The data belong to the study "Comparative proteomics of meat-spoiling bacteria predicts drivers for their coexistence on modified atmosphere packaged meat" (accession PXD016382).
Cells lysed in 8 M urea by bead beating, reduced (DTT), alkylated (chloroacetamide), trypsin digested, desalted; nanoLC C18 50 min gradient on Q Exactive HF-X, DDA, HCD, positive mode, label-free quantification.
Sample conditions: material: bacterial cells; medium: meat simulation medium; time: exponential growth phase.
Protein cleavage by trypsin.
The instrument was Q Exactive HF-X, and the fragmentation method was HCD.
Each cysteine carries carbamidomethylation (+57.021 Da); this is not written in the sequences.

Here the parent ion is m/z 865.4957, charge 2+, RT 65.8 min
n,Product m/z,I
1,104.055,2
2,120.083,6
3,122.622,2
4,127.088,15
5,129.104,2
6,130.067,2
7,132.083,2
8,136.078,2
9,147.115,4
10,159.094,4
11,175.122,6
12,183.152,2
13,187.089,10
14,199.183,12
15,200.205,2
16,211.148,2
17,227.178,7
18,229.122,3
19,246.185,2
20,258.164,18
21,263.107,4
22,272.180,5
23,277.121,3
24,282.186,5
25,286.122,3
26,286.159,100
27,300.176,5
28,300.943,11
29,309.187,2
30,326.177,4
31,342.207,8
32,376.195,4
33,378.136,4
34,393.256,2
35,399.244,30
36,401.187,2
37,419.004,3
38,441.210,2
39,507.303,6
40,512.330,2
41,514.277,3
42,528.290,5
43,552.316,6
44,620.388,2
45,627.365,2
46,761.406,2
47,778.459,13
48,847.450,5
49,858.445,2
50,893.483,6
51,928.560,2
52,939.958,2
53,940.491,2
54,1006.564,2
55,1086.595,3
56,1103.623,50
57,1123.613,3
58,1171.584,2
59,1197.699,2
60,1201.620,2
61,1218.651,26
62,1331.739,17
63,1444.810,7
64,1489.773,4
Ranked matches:
#1 VWIIDPIDGTLNFVK, probability 98%
Molecular formula: C83H128N18O22 | Monoisotopic mass: 1728.9451 Da | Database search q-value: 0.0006 | Measured neutral mass: 1728.977 Da | Residues whose order the peaks leave open: V1-W2, G9-T10
Peak identities:
mz,ion
120.083,immonium F
129.104,y1-H2O
147.115,y1
159.094,immonium W
183.152,internal-PI-CO
199.183,internal-II-CO
211.148,internal-PI
227.178,internal-II
229.122,internal-ID
246.185,y2
258.164,a2
272.180,internal-WI-CO
286.159,b2
300.176,internal-WI
326.177,internal-IDP
342.207,internal-IID
393.256,y3
399.244,b3
507.303,y4
512.330,b4
528.290,internal-WIID
552.316,y10 2+
620.388,y5
627.365,b5
778.459,y7
893.483,y8
1006.564,y9
1086.595,y10-NH3
1103.623,y10
1201.620,y11-NH3
1218.651,y11
1331.739,y12
1444.810,y13